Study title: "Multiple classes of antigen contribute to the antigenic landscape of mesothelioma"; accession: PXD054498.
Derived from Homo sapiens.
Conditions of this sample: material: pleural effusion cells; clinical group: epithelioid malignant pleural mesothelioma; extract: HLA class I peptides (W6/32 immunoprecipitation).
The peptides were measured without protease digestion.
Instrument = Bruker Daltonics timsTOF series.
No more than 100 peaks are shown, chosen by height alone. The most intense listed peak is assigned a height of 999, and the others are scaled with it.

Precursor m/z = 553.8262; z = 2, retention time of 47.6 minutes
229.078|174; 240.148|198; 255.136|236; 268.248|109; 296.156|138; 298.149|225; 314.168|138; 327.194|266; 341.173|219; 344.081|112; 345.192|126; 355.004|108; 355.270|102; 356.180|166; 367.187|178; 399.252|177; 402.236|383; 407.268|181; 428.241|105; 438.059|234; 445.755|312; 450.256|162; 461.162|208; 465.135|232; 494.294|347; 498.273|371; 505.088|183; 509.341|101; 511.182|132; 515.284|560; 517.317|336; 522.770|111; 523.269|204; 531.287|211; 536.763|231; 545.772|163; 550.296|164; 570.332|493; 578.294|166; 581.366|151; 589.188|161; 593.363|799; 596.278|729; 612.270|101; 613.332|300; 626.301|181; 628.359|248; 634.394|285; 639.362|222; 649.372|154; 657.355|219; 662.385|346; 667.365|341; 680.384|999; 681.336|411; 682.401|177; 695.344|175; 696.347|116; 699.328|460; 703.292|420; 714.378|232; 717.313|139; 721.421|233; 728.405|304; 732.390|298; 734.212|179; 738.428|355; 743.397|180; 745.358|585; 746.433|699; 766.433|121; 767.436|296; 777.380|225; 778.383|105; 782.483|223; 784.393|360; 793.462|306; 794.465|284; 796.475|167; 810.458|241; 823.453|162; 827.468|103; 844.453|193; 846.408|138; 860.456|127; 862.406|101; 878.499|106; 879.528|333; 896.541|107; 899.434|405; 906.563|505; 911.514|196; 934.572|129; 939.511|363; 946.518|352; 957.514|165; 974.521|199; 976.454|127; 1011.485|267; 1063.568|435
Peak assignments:
ion	m/z
y3	407.268
y4	494.294
y5	593.363
y6	680.384
y7	793.462
y8	906.563
b3	314.168
b6	613.332
y6-H2O	662.385
b3-H2O	296.156
b7-H2O	682.401
b8-H2O	810.458
b9-H2O	957.514
y7 13C	794.465
Peptide: AELISVSKFL [secure]
Calculated mass: 1105.6383 Da | Error: -0.4 ppm | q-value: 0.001 | Species: Homo sapiens | Precursor neutral mass: 1105.638 Da | Residues whose order the peaks leave open: A1-E2, K8-L10